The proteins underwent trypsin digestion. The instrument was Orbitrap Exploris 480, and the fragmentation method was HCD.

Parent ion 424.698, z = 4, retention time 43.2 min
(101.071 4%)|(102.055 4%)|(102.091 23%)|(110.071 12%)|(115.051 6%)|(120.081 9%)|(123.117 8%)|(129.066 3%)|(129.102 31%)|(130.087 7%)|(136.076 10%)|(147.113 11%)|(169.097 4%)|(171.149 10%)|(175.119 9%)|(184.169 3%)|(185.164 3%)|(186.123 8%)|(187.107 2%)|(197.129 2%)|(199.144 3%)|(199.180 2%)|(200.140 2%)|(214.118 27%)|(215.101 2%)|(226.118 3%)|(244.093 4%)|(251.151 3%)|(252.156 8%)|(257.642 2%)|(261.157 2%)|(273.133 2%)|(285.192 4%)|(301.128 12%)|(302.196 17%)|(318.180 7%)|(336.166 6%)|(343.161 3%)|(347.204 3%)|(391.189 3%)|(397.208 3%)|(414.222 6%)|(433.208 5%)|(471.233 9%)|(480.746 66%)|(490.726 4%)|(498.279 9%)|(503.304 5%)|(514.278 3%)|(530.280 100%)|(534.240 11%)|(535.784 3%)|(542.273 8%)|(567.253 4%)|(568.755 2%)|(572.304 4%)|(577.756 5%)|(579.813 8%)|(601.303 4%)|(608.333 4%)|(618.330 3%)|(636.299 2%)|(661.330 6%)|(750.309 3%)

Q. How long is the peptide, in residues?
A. 15 residues in total.

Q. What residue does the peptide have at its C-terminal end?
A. It is lysine (K).

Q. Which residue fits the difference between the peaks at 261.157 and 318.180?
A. Measured gap 57.023 versus residue mass 57.021: a match to glycine (G).

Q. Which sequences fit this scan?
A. YHLGASSDREFDGNK (99%)

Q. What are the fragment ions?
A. 102.06 -> imm. E, 110.07 -> imm. H, 120.08 -> imm. F, 129.10 -> y1-H2O, 130.09 -> y1-NH3, 136.08 -> imm. Y, 147.11 -> y1, 261.16 -> y2, 273.13 -> a2, 301.13 -> b2, 318.18 -> y3, 433.21 -> y4, 471.23 -> b4, 490.73 -> y8(2+), 514.28 -> a5, 534.24 -> y9(2+), 542.27 -> b5, 568.76 -> y10-H2O(2+), 577.76 -> y10(2+)